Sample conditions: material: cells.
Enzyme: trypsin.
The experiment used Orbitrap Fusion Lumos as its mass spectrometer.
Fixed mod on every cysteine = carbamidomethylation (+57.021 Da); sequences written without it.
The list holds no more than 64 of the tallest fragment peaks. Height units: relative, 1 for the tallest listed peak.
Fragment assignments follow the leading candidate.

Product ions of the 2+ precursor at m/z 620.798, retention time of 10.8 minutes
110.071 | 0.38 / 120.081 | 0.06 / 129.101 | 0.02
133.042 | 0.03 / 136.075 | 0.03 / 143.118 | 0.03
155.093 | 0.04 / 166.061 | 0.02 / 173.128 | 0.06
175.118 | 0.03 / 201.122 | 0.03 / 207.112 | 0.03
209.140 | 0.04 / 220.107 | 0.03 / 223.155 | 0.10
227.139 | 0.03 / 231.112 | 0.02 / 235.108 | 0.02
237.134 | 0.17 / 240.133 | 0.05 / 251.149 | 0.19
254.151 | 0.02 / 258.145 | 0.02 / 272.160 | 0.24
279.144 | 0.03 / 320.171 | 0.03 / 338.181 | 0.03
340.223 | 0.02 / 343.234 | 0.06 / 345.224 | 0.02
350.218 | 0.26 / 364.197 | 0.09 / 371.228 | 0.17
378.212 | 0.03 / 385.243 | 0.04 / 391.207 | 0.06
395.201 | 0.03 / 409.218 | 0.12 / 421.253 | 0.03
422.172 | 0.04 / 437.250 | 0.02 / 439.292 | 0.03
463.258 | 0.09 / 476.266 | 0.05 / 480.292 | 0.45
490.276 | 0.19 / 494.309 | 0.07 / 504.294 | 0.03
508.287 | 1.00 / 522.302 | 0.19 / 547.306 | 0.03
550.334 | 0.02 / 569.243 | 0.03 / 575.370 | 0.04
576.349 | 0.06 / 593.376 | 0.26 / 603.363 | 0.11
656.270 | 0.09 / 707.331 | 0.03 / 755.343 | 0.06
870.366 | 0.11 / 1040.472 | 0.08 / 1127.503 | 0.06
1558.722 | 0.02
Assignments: 120.081 F immonium, 129.101 y1-18, 133.042 C(cam) immonium, 173.128 a2, 201.122 b2, 240.133 b3-18, 258.145 b3, 343.234 a4, 371.228 b4, 422.172 y3, 569.243 y4, 656.270 y5, 755.343 y6, 870.366 y7, 1040.472 y9, 1127.503 y10
Putative IDs: {"LSGLDVSFCDK": "90%"}
PTMs: only the fixed ones; Elemental formula: C53H85N13O19S; Theoretical neutral mass: 1239.5805 Da; Matched intensity: 16%; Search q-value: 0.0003; Measured neutral mass: 1239.581 Da